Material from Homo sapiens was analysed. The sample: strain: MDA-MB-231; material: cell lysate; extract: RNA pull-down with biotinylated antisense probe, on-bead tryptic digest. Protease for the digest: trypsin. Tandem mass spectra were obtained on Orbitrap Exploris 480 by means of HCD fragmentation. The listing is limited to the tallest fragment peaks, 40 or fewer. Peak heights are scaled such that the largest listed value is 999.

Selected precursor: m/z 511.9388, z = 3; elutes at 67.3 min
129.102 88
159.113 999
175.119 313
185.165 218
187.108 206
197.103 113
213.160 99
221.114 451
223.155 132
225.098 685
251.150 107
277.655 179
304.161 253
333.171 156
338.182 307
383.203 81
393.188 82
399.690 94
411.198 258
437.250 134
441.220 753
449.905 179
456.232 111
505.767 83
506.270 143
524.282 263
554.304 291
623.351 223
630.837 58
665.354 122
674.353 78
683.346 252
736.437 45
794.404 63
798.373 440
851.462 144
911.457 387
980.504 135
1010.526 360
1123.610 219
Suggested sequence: SVSHIVLDEIHER (99%)
Mods: none
Precursor error: -0.1 ppm
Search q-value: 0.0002
Protein: ATP-dependent DNA/RNA helicase DHX36 (DHX36, Q9H2U1)
Protein positions: 327-339
Organism: Homo sapiens
Order not fixed by the main ion series: S1-V2
What each peak is: 175.12 y1, 304.16 y2, 441.22 y3, 221.11 y3^2, 554.30 y4, 277.66 y4^2, 683.35 y5, 798.37 y6, 399.69 y6^2, 911.46 y7, 456.23 y7^2, 1010.53 y8, 505.77 y8^2, 1123.61 y9, 630.84 y10^2, 674.35 y11^2, 449.91 y11^3, 187.11 b2, 411.20 b4, 524.28 b5, 623.35 b6, 736.44 b7, 851.46 b8, 980.50 b9, 333.17 y5-H2O^2, 665.35 y11-H2O^2, 393.19 b4-H2O, 159.11 a2, 383.20 a4, 185.17 int. IV-CO, 197.10 int. SH-CO, 213.16 int. IV, 223.16 int. HI-CO, 225.10 int. SH, 251.15 int. HI, 338.18 int. SHI, 437.25 int. VSHI